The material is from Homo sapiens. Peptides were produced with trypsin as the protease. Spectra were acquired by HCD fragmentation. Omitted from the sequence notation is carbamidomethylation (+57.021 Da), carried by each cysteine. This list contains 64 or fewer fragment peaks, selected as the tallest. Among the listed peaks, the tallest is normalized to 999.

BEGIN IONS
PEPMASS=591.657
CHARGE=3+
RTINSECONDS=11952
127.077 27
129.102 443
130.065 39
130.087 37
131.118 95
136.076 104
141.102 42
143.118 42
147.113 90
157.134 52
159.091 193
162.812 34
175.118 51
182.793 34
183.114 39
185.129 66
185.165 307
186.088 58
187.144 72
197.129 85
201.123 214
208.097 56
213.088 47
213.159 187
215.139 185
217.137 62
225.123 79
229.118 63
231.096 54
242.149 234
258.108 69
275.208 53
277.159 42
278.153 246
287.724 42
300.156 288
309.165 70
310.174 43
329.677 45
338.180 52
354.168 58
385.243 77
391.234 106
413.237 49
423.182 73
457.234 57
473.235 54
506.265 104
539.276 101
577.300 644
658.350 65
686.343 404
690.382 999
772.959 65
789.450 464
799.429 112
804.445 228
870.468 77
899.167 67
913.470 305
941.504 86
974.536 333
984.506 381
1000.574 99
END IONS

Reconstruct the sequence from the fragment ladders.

Precursor: m/z 591.657; charge: 3+; neutral mass: 1771.949 Da.

y series read C-terminus first; origin at water plus a proton (19.018):
y1 147.113: +128.095 = K
y2 278.153: +131.040 = M
y3 391.234: +113.081 = L/I
y4 506.265: +115.031 = D
y5 577.300: +71.035 = A
y6 690.382: +113.082 = L/I
y7 789.450: +99.068 = V
y? 974.536: +185.086 = perhaps A + N, or G + Q (order unknown)
Gap between the last y ion and the whole peptide (MH+): 798.42 = an unresolved gap

Stepping through the b ions from the N-terminus, beginning from a proton (1.007):
b? 309.165: +308.158 = an unresolved gap
b? 539.276: +230.111 = perhaps M + V (order unknown)
b? 686.343: +147.067 = F
b? 799.429: +113.086 = L/I
b? 913.470: +114.041 = a mass that would fit N, or G + G
b? 984.506: +71.036 = A

These steps get as far as <gap 308.158><gap 230.111>FL<gap 114.041>AVLADLMK, leaving the gaps open. L = Leu or Ile.

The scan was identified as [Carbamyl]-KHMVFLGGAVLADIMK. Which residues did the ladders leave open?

308.158 = [Carbamyl]-KH (calculated 308.160)
230.111 = MV (calculated 230.109)
114.041 = GG (calculated 114.043)
Calculated mass 1771.948 Da; observed 1771.949 Da.

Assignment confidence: very strong
What each peak is: 129.102 y1-H2O, 130.087 y1-NH3, 147.113 y1, 157.134 int LA-CO, 185.129 int LA, 185.165 int VL-CO, 186.088 int GGA, 201.123 int DI-CO, 213.159 int VL, 229.118 int DI, 278.153 y2, 300.156 int LAD, 309.165 b2, 391.234 y3, 413.237 int LADI, 423.182 b3-NH3, 457.234 b8 2+, 506.265 y4, 539.276 b4, 577.300 y5, 658.350 a5, 686.343 b5, 690.382 y6, 789.450 y7, 799.429 b6, 913.470 b8, 974.536 y10, 984.506 b9